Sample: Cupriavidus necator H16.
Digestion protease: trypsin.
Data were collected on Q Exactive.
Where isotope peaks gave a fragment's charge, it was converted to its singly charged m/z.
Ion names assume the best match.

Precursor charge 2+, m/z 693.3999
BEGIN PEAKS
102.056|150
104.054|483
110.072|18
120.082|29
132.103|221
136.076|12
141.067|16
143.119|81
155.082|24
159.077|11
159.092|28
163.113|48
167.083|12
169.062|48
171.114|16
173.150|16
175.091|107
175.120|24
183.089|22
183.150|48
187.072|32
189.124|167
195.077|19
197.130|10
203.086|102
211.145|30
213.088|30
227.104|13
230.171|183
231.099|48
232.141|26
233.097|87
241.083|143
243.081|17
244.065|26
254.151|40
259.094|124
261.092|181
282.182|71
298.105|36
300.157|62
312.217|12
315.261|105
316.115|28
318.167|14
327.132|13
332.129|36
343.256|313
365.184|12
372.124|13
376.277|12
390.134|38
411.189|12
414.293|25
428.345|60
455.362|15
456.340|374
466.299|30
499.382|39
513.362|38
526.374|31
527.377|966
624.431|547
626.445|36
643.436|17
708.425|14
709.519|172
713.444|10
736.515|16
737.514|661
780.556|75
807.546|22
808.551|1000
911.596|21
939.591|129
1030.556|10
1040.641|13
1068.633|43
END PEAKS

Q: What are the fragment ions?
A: y_1+ +L 132.103 | y_2+ +G 189.124 | y_3+ +E 318.167 | b_1+ +(+229.16)-L 343.256 | b_2+ +I 456.340 | b_3+ +A 527.377 | b_4+ +P 624.431 | b_5+ +I 737.514 | b_6+ +A 808.551 | b_7+ +M 939.591 | b_8+ +E 1068.633 | y_2-H2O+ 171.114 | y_3-H2O+ 300.157 | a_1+ 315.261 | a_2+ 428.345 | a_3+ 499.382 | a_5+ 709.519 | a_6+ 780.556 | a_7+ 911.596 | a_8+ 1040.641 | EG-CO internal 159.077 | EG-H2O internal 169.062 | AM-CO internal 175.091 | PI-CO internal 183.150 | EG internal 187.072 | AM internal 203.086 | PI internal 211.145 | EE-CO internal 231.099 | ME-CO internal 233.097 | EE-H2O internal 241.083 | ME-H2O internal 243.081 | EE internal 259.094 | ME internal 261.092 | IAP internal 282.182 | EEG-H2O internal 298.105 | EEG internal 316.115 | AME internal 332.129 | MEE-H2O internal 372.124 | MEE internal 390.134 | immonium E 102.056 | immonium M 104.054 | tag ion 230.171

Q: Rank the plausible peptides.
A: (+229.16)-LIAPIAMEEGL, 99%